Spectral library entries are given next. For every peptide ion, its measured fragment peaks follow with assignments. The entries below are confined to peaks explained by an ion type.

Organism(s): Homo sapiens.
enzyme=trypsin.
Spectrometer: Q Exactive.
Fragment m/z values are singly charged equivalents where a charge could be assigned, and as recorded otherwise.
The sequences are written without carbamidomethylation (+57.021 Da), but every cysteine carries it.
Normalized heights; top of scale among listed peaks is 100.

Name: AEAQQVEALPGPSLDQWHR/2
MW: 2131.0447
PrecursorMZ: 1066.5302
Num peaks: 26
159.092 2 imm W
173.093 3 a_2
175.120 8 y_1
200.104 5 internal AQ
201.089 7 b_2
257.126 3 internal QQ
272.126 5 b_3
312.180 3 y_2
328.164 4 internal AQQ
339.169 2 internal PGPS
357.179 2 internal QVE
400.186 4 b_4
428.216 2 internal QVEA
498.261 3 y_3
528.245 4 b_5
626.317 20 y_4
1038.514 4 y_8
1078.524 2 y_9-17
1095.543 5 y_9
1174.585 2 b_12-17
1175.567 8 y_10-17
1192.596 100 y_10
1305.689 9 y_11
1376.716 10 y_12
1505.758 15 y_13
1604.836 9 y_14
Estimated confidence: confident

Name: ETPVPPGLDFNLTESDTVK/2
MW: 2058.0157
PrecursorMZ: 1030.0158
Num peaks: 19
129.103 6 y_1-18
130.087 6 y_1-17
147.114 10 y_1
169.135 18 internal PV-28
197.130 7 internal PV
213.088 8 b_2-18
228.136 6 internal NL
231.099 4 b_2
310.142 16 b_3-18
328.153 4 b_3
480.250 5 internal PPGLD
779.387 5 y_7
1006.505 4 y_9
1153.577 8 y_10
1268.608 6 y_11
1438.721 8 y_13
1535.769 21 y_14
1614.810 9 y_15-18
1632.823 100 y_15
Estimated confidence: confident

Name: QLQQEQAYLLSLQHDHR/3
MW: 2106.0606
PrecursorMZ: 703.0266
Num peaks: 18
136.077 100 imm Y
175.120 35 y_1
201.124 11 internal LS
214.157 20 a_2
225.125 12 b_2-17
240.099 13 internal QE-18
258.110 11 internal QE
312.180 70 y_2
353.186 11 b_3-17
410.180 10 y_3-17
564.264 25 y_4
692.328 19 y_5
805.415 15 y_6
808.400 15 b_7-18
892.447 49 y_7
971.474 10 b_8-18
1005.526 39 y_8
1118.620 17 y_9
Estimated confidence: confident

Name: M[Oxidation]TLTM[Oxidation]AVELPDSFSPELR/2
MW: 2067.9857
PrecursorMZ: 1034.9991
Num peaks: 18
120.082 13 imm F
175.120 19 y_1
249.092 26 b_2
288.205 12 y_2
362.177 9 b_3
445.216 8 b_4-18
497.278 8 y_4-17
514.305 13 y_4
601.336 11 y_5
835.437 45 y_7
1047.518 100 y_9
1160.605 18 y_10
1271.631 8 y_11-18
1289.649 61 y_11
1388.719 30 y_12
1459.749 28 y_13
1542.792 14 y_14-64
1643.850 9 y_15-64
Estimated confidence: confident